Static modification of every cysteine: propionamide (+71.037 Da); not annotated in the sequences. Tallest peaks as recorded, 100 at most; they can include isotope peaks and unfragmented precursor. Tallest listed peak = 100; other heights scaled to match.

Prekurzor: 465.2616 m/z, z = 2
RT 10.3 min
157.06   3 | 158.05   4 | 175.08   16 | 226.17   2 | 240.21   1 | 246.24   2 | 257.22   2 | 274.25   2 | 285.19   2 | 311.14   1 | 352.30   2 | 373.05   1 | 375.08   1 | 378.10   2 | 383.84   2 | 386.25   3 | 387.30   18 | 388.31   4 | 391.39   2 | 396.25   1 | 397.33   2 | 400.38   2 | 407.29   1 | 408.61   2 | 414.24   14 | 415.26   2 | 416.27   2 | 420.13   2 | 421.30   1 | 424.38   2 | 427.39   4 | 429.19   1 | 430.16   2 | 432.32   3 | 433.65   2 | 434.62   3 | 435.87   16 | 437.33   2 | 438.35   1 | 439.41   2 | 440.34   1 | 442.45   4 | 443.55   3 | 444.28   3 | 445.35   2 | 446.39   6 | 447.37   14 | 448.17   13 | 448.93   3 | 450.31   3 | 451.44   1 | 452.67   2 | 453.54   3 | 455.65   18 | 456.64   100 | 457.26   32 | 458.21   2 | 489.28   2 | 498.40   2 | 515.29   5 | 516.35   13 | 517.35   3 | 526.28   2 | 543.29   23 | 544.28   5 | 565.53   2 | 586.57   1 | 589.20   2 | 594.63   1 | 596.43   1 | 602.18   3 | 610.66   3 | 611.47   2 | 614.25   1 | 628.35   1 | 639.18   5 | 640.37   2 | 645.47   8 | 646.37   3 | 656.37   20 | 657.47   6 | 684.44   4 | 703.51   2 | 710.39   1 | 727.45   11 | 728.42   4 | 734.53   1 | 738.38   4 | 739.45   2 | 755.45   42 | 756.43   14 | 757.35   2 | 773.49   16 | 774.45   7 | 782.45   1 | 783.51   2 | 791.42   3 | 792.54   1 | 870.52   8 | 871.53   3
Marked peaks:
ion	m/z
y1	175.08
y3	387.30
y4	516.35
y5	645.47
y6	773.49
b2	285.19
b3	414.24
b4	543.29
b5	656.37
b6	755.45
b3-17	397.33
b4-17	526.28
b6-17	738.38
a3	386.25
a4	515.29
a6	727.45
precursor-18^2	456.64
y3+i	388.31
b3+i	415.26
y4+i	517.35
b4+i	544.28
y5+i	646.37
b5+i	657.47
b6-17+i	739.45
y6+i	774.45
Rank 1: RQEELVR (very strong)
Elemental formula: C38H68N14O13
Calculated mass: 928.5090 Da
Error: -0.4 ppm
Stretches of unproven order: none

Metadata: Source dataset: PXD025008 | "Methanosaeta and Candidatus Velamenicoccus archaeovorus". Recorded for this sample: run type: fraction series; organism: Methanosaeta and Candidatus Velamenicoccus archaeovorus (enrichment culture); material: cells; medium: methanogenic medium with limonene as carbon source; fraction: gel slice 10. The enzyme used for digestion was trypsin. Fragment spectra were generated by CID and measured on LTQ Orbitrap Velos. Fragments were measured at unit resolution, so match them within 0.5 m/z.